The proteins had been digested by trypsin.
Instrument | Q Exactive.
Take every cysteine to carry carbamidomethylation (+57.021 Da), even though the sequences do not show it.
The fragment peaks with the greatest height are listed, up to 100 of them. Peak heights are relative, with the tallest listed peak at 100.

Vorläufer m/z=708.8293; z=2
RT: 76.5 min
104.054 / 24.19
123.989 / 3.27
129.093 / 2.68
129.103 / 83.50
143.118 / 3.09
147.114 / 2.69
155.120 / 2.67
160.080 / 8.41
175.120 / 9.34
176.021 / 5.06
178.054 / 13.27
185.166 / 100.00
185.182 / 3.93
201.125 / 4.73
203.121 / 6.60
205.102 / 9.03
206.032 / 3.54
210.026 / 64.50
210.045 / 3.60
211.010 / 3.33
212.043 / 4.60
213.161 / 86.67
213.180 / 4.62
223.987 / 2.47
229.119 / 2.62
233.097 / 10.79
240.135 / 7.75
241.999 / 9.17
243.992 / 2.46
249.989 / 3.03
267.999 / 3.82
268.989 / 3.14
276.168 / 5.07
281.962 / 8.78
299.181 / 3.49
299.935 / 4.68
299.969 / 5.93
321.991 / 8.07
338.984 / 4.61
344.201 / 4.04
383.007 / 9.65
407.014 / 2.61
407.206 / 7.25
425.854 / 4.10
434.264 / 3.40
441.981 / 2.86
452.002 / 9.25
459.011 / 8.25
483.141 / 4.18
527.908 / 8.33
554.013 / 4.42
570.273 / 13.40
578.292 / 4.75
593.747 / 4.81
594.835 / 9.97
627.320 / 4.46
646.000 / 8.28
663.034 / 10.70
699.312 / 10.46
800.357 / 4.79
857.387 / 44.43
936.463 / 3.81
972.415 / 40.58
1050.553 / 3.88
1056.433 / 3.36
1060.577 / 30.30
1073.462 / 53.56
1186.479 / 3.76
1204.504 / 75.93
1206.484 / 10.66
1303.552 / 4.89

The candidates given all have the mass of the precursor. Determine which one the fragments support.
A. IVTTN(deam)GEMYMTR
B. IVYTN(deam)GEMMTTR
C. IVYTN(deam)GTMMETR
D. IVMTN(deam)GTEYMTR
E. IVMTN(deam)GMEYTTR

Option D: IVMTN(deam)GTEYMTR.

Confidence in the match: 0.99
Assignments: [(175.12, "y1"), (276.17, "y2"), (407.21, "y3"), (570.27, "y4"), (699.31, "y5"), (800.36, "y6"), (857.39, "y7"), (972.42, "y8"), (1073.46, "y9"), (1204.50, "y10"), (213.16, "b2"), (344.20, "b3"), (1056.43, "y9-NH3"), (593.75, "y10-H2O++"), (185.17, "a2"), (205.10, "int MT-CO"), (233.10, "int MT"), (104.05, "Imm-M")]